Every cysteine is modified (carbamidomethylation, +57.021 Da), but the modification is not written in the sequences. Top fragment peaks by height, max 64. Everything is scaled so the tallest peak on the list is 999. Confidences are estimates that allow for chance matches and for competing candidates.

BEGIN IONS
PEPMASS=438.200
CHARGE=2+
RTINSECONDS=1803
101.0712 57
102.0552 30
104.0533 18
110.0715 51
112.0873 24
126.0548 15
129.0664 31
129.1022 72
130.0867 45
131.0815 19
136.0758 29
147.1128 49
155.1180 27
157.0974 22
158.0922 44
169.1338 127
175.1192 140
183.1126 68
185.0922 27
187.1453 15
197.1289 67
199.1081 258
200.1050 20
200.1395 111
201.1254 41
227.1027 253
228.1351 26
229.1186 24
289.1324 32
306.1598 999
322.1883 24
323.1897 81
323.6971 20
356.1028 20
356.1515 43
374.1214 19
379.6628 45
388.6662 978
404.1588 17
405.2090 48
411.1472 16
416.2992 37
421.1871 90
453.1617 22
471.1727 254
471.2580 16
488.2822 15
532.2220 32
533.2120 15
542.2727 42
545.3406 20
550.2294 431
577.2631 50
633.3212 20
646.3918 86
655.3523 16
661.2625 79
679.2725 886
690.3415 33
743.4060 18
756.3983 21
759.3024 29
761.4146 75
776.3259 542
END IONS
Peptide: VPEEDMR
Confidence in the match: 99%
Molecular formula: C35H58N10O14S; Calculated monoisotopic mass: 874.3855 Da; Backbone bonds with an ion: 6 of 6; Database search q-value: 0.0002; Protein: T-complex protein 1 subunit eta (A0A8R2APR7); Protein positions: 314-320; Precursor neutral mass: 874.385 Da; Order not shown by the fragments: none
Fragment assignments: 306.1598 = y2; 388.6662 = y6++; 679.2725 = y5; 776.3259 = y6; 550.2294 = y4; 199.1081 = internal-PE-CO; 471.1727 = internal-PEED; 227.1027 = internal-PE; 175.1192 = y1; 169.1338 = a2; 421.1871 = y3; 661.2625 = y5-H2O; 197.1289 = b2; 379.6628 = y6-H2O++; 158.0922 = y1-NH3; 532.2220 = y4-H2O; 289.1324 = y2-NH3; 102.0552 = imm E; 759.3024 = y6-NH3; 112.0873 = imm R-NH3; 374.1214 = internal-EED; 104.0533 = imm M; 404.1588 = y3-NH3
Probable second peptide in the scan: NLAGAQTIHGGGSK (3+), giving 147.1128 = y1; 228.1351 = b2; 405.2090 = y5; 542.2727 = y6; 655.3523 = y7; 756.3983 = y8

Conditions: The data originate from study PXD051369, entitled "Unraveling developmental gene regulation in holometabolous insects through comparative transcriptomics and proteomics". Source species: Bombyx mori. Enzymatic digestion was performed using trypsin. Instrument: Orbitrap Exploris 480; fragmentation: HCD.